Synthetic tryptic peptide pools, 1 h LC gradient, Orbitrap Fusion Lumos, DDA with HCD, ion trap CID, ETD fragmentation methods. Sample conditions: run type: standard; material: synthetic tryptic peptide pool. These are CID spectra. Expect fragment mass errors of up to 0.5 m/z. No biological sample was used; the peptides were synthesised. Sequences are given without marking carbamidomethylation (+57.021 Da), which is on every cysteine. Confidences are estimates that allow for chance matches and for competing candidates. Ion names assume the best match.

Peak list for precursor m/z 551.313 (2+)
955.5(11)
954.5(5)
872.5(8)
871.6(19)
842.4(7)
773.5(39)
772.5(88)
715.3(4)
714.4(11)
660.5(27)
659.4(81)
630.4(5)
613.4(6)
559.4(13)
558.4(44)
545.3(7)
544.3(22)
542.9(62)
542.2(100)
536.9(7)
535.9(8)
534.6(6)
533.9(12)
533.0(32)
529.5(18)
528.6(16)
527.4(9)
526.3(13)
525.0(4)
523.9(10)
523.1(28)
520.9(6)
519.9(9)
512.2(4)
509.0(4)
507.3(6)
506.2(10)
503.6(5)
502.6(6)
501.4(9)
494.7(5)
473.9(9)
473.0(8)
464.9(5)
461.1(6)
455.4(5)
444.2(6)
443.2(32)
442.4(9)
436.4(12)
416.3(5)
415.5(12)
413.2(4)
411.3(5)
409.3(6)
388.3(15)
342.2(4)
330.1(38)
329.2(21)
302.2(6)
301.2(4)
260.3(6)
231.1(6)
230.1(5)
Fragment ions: [(260.3, "y2 +LK"), (388.3, "y3 +Q"), (501.4, "y4 +L"), (558.4, "y5 +G"), (659.4, "y6 +T"), (772.5, "y7 +L"), (871.6, "y8 +V"), (436.4, "y8^2+"), (231.1, "b2 +N(deam)D"), (330.1, "b3 +V"), (443.2, "b4 +L"), (544.3, "b5 +T"), (714.4, "b7 +GL"), (842.4, "b8 +Q"), (955.5, "b9 +L"), (526.3, "b5-H2O"), (302.2, "a3"), (542.2, "precursor-H2O^2+"), (444.2, "b4 M+1"), (545.3, "b5 M+1"), (559.4, "y5 M+1"), (660.5, "y6 M+1"), (715.3, "b7 M+1"), (773.5, "y7 M+1"), (872.5, "y8 M+1")]
Potential peptides:
1. N(deam)DVLTGLQLK | 0.95
Mods: deamidation on N1; Formula: C48H84N12O17; Neutral mass: 1100.611 Da